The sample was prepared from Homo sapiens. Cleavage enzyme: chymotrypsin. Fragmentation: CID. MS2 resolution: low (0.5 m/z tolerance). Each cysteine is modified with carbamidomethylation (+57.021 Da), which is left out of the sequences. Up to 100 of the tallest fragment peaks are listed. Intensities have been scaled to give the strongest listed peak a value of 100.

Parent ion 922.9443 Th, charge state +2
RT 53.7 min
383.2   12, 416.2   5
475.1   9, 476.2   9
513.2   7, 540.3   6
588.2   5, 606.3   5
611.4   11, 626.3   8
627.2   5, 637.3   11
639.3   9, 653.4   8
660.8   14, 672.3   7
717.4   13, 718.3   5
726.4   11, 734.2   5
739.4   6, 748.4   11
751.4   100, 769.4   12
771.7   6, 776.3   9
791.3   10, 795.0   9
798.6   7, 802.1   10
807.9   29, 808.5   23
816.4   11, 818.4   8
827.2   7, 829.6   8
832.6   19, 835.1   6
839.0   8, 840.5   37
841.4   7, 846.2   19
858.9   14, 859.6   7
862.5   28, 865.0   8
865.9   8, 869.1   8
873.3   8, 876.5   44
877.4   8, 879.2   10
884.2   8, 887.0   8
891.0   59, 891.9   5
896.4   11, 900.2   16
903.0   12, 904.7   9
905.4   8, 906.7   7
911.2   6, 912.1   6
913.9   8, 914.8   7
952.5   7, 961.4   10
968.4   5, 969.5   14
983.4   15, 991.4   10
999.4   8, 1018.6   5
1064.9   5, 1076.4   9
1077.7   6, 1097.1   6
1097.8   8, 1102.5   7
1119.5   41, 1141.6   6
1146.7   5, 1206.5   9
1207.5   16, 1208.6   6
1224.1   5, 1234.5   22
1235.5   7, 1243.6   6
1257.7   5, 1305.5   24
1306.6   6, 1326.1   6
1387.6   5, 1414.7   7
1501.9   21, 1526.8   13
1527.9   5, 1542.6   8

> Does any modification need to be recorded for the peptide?
No, none.

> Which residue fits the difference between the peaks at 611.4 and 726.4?
Spacing 115.0 -> aspartate (D), residue mass 115.0.

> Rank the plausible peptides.
* VMLPVADQDQCIRHY | confident, 99%

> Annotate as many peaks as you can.
m/z 751.4: y12^2
m/z 876.5: y6
m/z 1119.5: y8
m/z 807.9: y13^2
m/z 1305.5: y10
m/z 1234.5: y9
m/z 1501.9: y12
m/z 832.6: b14^2
m/z 969.5: b9
m/z 1526.8: b13
m/z 726.4: b7
m/z 611.4: b6
m/z 748.4: y5
m/z 991.4: y7
m/z 475.1: y3
m/z 653.4: y10^2
m/z 913.9: precursor-H2O^2
m/z 877.4: y6 13C
m/z 1102.5: y8-NH3
m/z 1235.5: y9 13C
m/z 952.5: b9-NH3
m/z 540.3: b5
m/z 1306.6: y10 13C
m/z 588.2: y4
m/z 1257.7: b11
m/z 1527.9: b13 13C
m/z 1387.6: y11-NH3